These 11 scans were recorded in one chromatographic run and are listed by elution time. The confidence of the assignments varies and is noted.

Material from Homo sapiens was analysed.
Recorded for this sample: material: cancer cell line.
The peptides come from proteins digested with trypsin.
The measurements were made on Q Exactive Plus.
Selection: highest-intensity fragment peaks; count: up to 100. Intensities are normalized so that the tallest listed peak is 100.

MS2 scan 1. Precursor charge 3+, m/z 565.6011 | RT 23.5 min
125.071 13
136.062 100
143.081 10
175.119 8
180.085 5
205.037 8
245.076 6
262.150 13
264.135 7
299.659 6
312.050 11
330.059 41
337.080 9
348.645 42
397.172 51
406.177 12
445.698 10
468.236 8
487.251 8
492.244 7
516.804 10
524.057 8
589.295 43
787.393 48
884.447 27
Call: KHSPS[Phospho]PPPPTPTESR
P(correct): 50%
Competing matches: KHS[Phospho]PSPPPPTPTESR - 40%
The fragments leave the site open.
Marked peaks, taking the likeliest candidate: b2-NH3++ (125.071), y1 (175.119), y2 (262.150), b6-H2O++ (348.645), b7-H2O++ (397.172), b7++ (406.177), b8-H2O++ (445.698), y4 (492.244), y5 (589.295), y7 (787.393), y8 (884.447)

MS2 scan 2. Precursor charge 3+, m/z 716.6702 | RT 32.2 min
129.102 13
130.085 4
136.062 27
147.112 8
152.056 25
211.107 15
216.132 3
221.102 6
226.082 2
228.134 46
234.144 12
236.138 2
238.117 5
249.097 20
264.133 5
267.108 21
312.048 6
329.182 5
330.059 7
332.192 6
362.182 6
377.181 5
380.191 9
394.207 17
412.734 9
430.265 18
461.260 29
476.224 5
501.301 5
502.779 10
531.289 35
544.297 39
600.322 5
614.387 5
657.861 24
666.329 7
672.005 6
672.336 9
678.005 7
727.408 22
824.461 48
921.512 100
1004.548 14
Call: EHLNQGSSQET[Phospho]DKLAPVSK
P(correct): 35%
Competing matches: EHLNQGSS[Phospho]QETDKLAPVSK - 30%; EHLNQGS[Phospho]SQETDKLAPVSK - 25%
The fragments leave the site open.
Marked peaks, taking the likeliest candidate: y1-H2O (129.102), y1-NH3 (130.085), y1 (147.112), y2-H2O (216.132), y2 (234.144), b2-H2O (249.097), b2 (267.108), b3-H2O (362.182), b3 (380.191), y4 (430.265), b4-H2O (476.224), y5 (501.301), y6 (614.387)

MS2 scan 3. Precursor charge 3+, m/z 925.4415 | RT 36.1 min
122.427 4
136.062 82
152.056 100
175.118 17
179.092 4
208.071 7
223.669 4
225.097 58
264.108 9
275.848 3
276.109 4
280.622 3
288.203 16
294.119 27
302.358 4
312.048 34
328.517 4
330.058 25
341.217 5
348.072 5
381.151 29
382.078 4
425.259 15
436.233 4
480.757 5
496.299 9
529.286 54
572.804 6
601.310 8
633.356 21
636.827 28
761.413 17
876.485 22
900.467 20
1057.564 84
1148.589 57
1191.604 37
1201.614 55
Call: SHSS[Phospho]PASLQLGTGAGAAGSPAQQHAHLR
P(correct): 75%
Competing matches: SHS[Phospho]SPASLQLGTGAGAAGSPAQQHAHLR - 20%
The fragments leave the site open.
Marked peaks, taking the likeliest candidate: y1 (175.118), b2 (225.097), y2 (288.203), b3-H2O (294.119), b4-H3PO4 (381.151), y3 (425.259), y8++ (480.757), y4 (496.299), y9++ (529.286), y10++ (572.804), y11++ (601.310), y5 (633.356), y12++ (636.827), y6 (761.413), y19++ (900.467), y9 (1057.564), y24++ (1148.589), y11 (1201.614)

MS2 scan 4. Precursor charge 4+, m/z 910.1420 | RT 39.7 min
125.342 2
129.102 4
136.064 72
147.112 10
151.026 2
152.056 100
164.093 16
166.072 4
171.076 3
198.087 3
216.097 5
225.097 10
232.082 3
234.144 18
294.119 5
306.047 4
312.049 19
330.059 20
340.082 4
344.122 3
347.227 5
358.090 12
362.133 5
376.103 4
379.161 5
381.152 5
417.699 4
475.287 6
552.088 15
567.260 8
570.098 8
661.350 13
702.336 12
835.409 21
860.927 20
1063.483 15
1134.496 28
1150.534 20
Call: QSYAPAPHPMAPPS[Phospho]PSTNSSSNNSSNNSSGEQLSK
P(correct): 40%
Competing matches: QSYAPAPHPMAPPSPSTNS[Phospho]SSNNSSNNSSGEQLSK - 10%; QSYAPAPHPMAPPSPSTNSS[Phospho]SNNSSNNSSGEQLSK - 10%; QSYAPAPHPMAPPSPS[Phospho]TNSSSNNSSNNSSGEQLSK - 10%
The fragments leave the site open.
Marked peaks, taking the likeliest candidate: y1-H2O (129.102), y1 (147.112), b2-H2O (198.087), b2 (216.097), y2 (234.144), y3 (347.227), b3-NH3 (362.133), b3 (379.161), b8-H2O++ (417.699), y4 (475.287), b11-H2O++ (567.260), y6 (661.350), y8 (835.409), b11-NH3 (1134.496), y11 (1150.534)

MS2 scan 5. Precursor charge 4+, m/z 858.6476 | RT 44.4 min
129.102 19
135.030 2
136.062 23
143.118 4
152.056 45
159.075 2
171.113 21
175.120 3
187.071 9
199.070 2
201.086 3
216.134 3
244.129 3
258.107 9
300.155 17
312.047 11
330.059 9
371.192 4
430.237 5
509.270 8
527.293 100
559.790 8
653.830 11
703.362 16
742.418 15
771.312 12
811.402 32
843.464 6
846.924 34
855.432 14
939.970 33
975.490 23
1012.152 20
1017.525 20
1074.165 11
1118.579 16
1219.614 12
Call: LGEASDS[Phospho]ELADADKASVASEVSTTSSTSKPPTGR
P(correct): 60%
Competing matches: LGEAS[Phospho]DSELADADKASVASEVSTTSSTSKPPTGR - 35%
The fragments leave the site open.
Marked peaks, taking the likeliest candidate: a2 (143.118), AS internal (159.075), b2 (171.113), y1 (175.120), GE internal (187.071), EA internal (201.086), SK internal (216.134), DK internal (244.129), GEA internal (258.107), b3 (300.155), b4 (371.192), y4 (430.237), y10++ (509.270), y5 (527.293), y11++ (559.790), y13++ (653.830), y14++ (703.362), y7 (742.418), b8-H3PO4 (771.312), y16++ (811.402), y8 (843.464), y17++ (846.924), y19++ (939.970), y20++ (975.490), y10 (1017.525), y11 (1118.579), y12 (1219.614)

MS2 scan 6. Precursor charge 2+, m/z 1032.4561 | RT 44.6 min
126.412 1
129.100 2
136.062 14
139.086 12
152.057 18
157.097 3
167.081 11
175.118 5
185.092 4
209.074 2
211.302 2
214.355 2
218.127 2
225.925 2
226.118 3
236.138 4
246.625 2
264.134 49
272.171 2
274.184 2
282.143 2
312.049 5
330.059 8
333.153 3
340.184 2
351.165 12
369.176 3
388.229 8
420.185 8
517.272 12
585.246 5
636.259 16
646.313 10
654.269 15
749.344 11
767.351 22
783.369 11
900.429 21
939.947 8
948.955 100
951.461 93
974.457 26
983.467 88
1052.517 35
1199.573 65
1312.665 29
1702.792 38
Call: S[Phospho]PPSSSEIFTPAHEENVR
P(correct): 40%
Competing matches: SPPSSS[Phospho]EIFTPAHEENVR - 35%; SPPSS[Phospho]SEIFTPAHEENVR - 20%
The fragments leave the site open.
Marked peaks, taking the likeliest candidate: PS-CO internal (157.097), b2-H3PO4 (167.081), y1 (175.118), PS internal (185.092), b3-H3PO4 (264.134), y2 (274.184), PPS internal (282.143), b4-H3PO4 (351.165), PPSS internal (369.176), y3 (388.229), y4 (517.272), PPSSSE internal (585.246), y5 (646.313), b7-H3PO4 (654.269), b8-H3PO4 (767.351), y6 (783.369), y16++ (900.429), y17-H2O++ (939.947), y17++ (948.955), y8 (951.461), precursor-H3PO4++ (983.467), y9 (1052.517), y10 (1199.573), y11 (1312.665), y15 (1702.792)

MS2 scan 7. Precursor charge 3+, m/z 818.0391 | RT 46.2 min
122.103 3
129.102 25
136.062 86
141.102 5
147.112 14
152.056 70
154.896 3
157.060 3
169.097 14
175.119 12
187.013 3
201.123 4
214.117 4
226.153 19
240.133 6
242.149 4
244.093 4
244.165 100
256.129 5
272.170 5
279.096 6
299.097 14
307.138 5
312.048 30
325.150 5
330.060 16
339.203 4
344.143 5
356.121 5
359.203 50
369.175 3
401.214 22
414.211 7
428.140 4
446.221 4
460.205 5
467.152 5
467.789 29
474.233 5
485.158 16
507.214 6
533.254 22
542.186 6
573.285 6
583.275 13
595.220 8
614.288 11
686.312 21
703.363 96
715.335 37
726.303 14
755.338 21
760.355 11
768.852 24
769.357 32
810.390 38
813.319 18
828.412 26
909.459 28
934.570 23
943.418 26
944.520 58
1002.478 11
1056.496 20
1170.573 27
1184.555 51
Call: LYHPDSTELQPASSLTSGS[Phospho]PER
P(correct): 55%
Competing matches: LYHPDSTELQPASSLTS[Phospho]GSPER - 40%
The fragments leave the site open.
Marked peaks, taking the likeliest candidate: y1 (175.119), PAS internal (256.129), LQP internal (339.203), y3 (401.214), b3 (414.211), y9++ (507.214), y6-H3PO4 (614.288), y7-H3PO4 (715.335), y14++ (755.338), y7 (813.319), y8-H3PO4 (828.412), b8 (943.418), y10-H3PO4 (1002.478), b9 (1056.496), y12-H3PO4 (1170.573), b10 (1184.555)

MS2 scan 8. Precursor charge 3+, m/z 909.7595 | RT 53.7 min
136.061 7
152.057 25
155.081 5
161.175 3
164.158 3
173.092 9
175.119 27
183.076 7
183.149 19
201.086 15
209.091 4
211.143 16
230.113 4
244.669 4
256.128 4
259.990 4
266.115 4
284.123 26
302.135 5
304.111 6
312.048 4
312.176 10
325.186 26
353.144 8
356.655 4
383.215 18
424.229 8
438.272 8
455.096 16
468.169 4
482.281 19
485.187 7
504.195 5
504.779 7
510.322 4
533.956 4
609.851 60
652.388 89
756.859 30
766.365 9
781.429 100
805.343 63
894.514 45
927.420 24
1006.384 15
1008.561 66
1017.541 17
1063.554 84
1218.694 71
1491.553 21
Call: EATSDPSRT[Phospho]PEEEPLNLEGLVAHR
P(correct): 65%
Competing matches: EATSDPS[Phospho]RTPEEEPLNLEGLVAHR - 30%
The fragments leave the site open.
Marked peaks, taking the likeliest candidate: a2 (173.092), y1 (175.119), b2-H2O (183.076), PL-CO internal (183.149), b2 (201.086), PL internal (211.143), b3-H2O (284.123), b3 (302.135), TSD internal (304.111), y2 (312.176), PLN internal (325.186), y3 (383.215), PLNL internal (438.272), y4 (482.281), PEEE internal (485.187), b5 (504.195), y9++ (504.779), y11++ (609.851), y6 (652.388), y7 (781.429), y8 (894.514), b9-H3PO4 (927.420), y9 (1008.561), y19-H3PO4++ (1063.554), y11 (1218.694), b13-H2O (1491.553)

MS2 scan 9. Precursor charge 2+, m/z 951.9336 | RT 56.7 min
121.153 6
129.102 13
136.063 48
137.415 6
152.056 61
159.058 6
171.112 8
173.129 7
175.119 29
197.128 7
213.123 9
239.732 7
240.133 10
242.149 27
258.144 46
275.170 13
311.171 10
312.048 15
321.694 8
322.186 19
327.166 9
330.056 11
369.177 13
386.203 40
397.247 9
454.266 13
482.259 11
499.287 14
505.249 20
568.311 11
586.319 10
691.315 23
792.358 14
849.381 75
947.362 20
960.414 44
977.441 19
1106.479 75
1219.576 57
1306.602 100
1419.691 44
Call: SGLQLSLEQGTGENS[Phospho]FR
P(correct): 99%
Modifications: phosphorylation on S15
Elemental formula: C76H124N23O32P
Marked peaks: GL internal (171.112), y1 (175.119), b3-H2O (240.133), LQ internal (242.149), b3 (258.144), y2 (322.186), b4-NH3 (369.177), b4 (386.203), b5-NH3 (482.259), b5 (499.287), y4-H3PO4 (505.249), b6-H2O (568.311), b6 (586.319), y6-H3PO4 (691.315), y7-H3PO4 (792.358), y8-H3PO4 (849.381), y8 (947.362), y9-H3PO4 (977.441), y10-H3PO4 (1106.479), y11-H3PO4 (1219.576), y12-H3PO4 (1306.602), y13-H3PO4 (1419.691)

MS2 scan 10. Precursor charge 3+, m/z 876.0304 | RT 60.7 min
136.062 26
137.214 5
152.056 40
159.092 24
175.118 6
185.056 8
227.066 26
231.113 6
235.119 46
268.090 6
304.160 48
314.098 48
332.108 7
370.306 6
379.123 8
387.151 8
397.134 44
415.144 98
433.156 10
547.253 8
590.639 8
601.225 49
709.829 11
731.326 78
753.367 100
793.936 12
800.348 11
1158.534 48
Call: [Acetyl]-SDSTWMSADPHLASSLS[Phospho]PSQDER
P(correct): 80%
Competing matches: [Acetyl]-SDSTWMSADPHLASS[Phospho]LSPSQDER - 5%
The fragments leave the site open.
Marked peaks, taking the likeliest candidate: imm W (159.092), y1 (175.118), b2-H2O (227.066), PH internal (235.119), y2 (304.160), b3-H2O (314.098), b3 (332.108), b4-H2O (415.144), b4 (433.156), b5-H2O (601.225), y6 (731.326), y14-H3PO4++ (753.367), y7-H3PO4 (800.348), y11-H3PO4 (1158.534)

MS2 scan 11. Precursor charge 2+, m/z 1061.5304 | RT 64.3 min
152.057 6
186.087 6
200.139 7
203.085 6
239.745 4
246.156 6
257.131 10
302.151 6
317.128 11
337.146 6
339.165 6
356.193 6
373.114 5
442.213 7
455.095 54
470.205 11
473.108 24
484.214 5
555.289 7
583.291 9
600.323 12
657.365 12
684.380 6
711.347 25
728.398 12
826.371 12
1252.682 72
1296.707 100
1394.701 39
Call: VAMANIQPQMLVAGATS[Phospho]IAR
P(correct): 55%
Competing matches: VAMANIQPQMLVAGAT[Phospho]SIAR - 35%
The fragments leave the site open.
Marked peaks, taking the likeliest candidate: AN internal (186.087), AM internal (203.085), y2 (246.156), b3 (302.151), MAN internal (317.128), NIQ internal (356.193), b5-NH3 (470.205), b6-NH3 (583.291), b6 (600.323), y7-H3PO4 (657.365), b7-NH3 (711.347), y8-H3PO4 (728.398), y8 (826.371), y13-H3PO4 (1296.707), y13 (1394.701)